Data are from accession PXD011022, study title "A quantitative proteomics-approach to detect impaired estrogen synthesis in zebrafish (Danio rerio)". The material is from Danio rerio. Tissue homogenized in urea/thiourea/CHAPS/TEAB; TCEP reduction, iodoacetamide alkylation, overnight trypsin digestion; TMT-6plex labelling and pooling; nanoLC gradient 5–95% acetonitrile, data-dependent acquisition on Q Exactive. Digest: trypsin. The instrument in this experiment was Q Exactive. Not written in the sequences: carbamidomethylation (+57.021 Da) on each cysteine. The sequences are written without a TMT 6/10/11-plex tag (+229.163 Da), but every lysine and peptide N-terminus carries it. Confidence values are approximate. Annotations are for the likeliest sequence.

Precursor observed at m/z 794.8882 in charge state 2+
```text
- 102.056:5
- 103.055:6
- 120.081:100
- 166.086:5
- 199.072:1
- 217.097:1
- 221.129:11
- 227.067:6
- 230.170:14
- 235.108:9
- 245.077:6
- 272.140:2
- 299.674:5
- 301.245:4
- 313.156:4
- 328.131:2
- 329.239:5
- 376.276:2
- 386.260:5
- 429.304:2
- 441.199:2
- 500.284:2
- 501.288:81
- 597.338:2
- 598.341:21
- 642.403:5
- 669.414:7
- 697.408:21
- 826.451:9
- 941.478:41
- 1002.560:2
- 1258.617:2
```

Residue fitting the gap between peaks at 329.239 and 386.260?
The gap is 57.021, which matches glycine (G), residue mass 57.021.

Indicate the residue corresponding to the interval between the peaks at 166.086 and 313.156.
The distance between the peaks is 147.070, which fits the residue mass of phenylalanine (F), 147.068.

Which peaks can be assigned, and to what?
imm. E = 102.056, imm. F = 120.081, y1+ = 166.086, internal FS-H2O = 217.097, internal ED-H2O = 227.067, intact tag = 230.170, internal FS = 235.108, internal ED = 245.077, a1+ = 301.245, y2+ = 313.156, b1+ = 329.239, b2+ = 386.260, internal DPVE = 441.199, b3+ = 501.288, b4+ = 598.341, a5+ = 669.414, b5+ = 697.408, b6+ = 826.451, b7+ = 941.478, b10-H2O+ = 1258.617

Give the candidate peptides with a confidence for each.
VGDPVEDFSTFF (99%)